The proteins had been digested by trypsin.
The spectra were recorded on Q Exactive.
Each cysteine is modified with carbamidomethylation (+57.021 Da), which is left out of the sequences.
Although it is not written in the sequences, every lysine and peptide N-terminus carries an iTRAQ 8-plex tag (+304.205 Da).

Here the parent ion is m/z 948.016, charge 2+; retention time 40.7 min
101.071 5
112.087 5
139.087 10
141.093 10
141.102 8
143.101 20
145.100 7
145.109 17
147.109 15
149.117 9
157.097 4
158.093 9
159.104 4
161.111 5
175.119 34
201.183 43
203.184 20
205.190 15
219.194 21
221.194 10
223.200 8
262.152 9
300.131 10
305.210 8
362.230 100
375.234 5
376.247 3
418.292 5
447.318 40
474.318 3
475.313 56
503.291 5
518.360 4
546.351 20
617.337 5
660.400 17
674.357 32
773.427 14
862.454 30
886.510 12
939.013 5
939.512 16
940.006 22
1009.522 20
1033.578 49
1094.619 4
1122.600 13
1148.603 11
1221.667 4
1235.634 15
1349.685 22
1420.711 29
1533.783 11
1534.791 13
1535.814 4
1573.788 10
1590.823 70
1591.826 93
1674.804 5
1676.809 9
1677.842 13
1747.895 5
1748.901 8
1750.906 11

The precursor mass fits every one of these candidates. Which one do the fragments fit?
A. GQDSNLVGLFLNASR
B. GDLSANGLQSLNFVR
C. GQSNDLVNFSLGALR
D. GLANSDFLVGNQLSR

Answer: D, GLANSDFLVGNQLSR. Series b and y, matched ions: 4 for A, 5 for B, 3 for C and 22 for D.

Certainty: 0.99
Assignments:
b1	362.230
b2	475.313
y9	1033.578
a2	447.318
y1	175.119
y6	674.357
b6	862.454
y13	1420.711
y12	1349.685
precursor-NH3^2 M+1	940.006
b3	546.351
b7	1009.522
b4	660.400
precursor-NH3^2	939.512
y11	1235.634
y7	773.427
b8	1122.600
y14 M+1	1534.791
y8	886.510
y14	1533.783
y10	1148.603
internal GNQ	300.131
y2	262.152
y1-NH3	158.093
tag ion	305.210
immonium Q	101.071
y5	617.337
y4	503.291
precursor-H2O^2	939.013
y3	375.234
immonium R-NH3	112.087
a3	518.360
b9	1221.667
a8	1094.619
internal VG	157.097